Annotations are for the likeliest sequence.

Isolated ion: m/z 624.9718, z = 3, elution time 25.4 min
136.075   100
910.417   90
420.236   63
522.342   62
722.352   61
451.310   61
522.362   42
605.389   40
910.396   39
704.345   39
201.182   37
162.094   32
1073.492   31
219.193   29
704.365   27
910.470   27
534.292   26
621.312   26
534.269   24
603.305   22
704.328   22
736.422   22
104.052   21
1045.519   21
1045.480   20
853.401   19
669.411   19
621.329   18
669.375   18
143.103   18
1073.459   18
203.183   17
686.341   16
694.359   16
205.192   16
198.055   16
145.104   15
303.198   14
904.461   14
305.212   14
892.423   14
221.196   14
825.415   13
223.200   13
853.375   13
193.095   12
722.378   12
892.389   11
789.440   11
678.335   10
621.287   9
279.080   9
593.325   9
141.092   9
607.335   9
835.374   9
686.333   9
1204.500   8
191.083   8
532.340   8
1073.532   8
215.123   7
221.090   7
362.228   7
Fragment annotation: 451.310 y1; 522.362 y2; 420.236 b1; 534.292 b2; 621.312 b3; 722.352 b4; 853.401 b5; 910.417 b6; 1073.492 b7; 605.389 y3-CH4SO; 603.305 b3-H2O; 704.345 b4-H2O; 892.423 b6-H2O; 593.325 a3; 193.095 int. GY-CO; 221.090 int. GY; 279.080 int. MM[Oxidation]; 104.052 immonium M; 136.075 immonium Y; 305.212 tag ion
Best hit: [iTRAQ8plex]-DNSTMGYMM[Oxidation]AK[iTRAQ8plex], uncertain; alternatively [iTRAQ8plex]-DNSTMGYM[Oxidation]MAK[iTRAQ8plex], uncertain
Protein match: Histidine kinase/HSP90-like ATPase domain-containing protein (HSP90AB1, A0ABI7XV76) | Position in protein: 597-607 | Neutral mass: 1871.894 Da

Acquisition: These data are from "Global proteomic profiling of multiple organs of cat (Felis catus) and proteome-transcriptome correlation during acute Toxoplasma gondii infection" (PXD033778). The sample under study is from Felis catus. Conditions of this sample: time: 7 days post-infection. The proteins underwent trypsin digestion. MS instrument: TripleTOF 5600.